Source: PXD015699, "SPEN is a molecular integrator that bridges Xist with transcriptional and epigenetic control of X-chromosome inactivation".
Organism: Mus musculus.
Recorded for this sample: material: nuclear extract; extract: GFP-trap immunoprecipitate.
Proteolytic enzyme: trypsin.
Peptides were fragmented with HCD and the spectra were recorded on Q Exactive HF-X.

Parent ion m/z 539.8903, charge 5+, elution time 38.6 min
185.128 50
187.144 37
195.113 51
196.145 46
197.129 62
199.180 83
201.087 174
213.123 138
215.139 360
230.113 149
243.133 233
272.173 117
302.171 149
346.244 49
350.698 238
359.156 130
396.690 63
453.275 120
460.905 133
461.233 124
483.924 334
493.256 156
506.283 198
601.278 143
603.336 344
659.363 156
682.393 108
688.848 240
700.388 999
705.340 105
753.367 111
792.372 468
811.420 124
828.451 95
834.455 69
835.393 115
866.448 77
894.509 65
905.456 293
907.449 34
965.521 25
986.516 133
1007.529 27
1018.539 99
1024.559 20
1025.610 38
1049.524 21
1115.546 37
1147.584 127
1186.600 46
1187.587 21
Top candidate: AEEQGAPRPLHPPPPPPVQPPPHPR
Conf.: fairly confident, 90%
Other contenders: -
Molecular formula: C123H187N37O32
Theoretical neutral mass: 2694.4143 Da
Precursor error: +0.3 ppm
Share of listed intensity explained: 38%
Bonds covered: 10 of 24
Protein match: Apoptotic chromatin condensation inducer in the nucleus (Acin1, Q9JIX8)
Protein positions: 1107-1131
Measured neutral mass: 2694.415 Da
Order taken from the database: A1-E2, E3-H11, P17-V18, P22-H23, P24-R25
Marked peaks:
185.128 50 n/a
187.144 37 n/a
195.113 51 n/a
196.145 46 n/a
197.129 62 n/a
199.180 83 n/a
201.087 174 b2
213.123 138 n/a
215.139 360 n/a
230.113 149 n/a
243.133 233 n/a
272.173 117 y2
302.171 149 y5++
346.244 49 n/a
350.698 238 y6++
359.156 130 n/a
396.690 63 n/a
453.275 120 n/a
460.905 133 b13+++
461.233 124 n/a
483.924 334 n/a
493.256 156 b14+++
506.283 198 y4
601.278 143 n/a
603.336 344 y5
659.363 156 n/a
682.393 108 n/a
688.848 240 n/a
700.388 999 y6
705.340 105 n/a
753.367 111 n/a
792.372 468 n/a
811.420 124 y7-NH3
828.451 95 y7
834.455 69 n/a
835.393 115 n/a
866.448 77 n/a
894.509 65 n/a
905.456 293 n/a
907.449 34 n/a
965.521 25 n/a
986.516 133 n/a
1007.529 27 n/a
1018.539 99 n/a
1024.559 20 y9
1025.610 38 n/a
1049.524 21 n/a
1115.546 37 n/a
1147.584 127 n/a
1186.600 46 b11
1187.587 21 n/a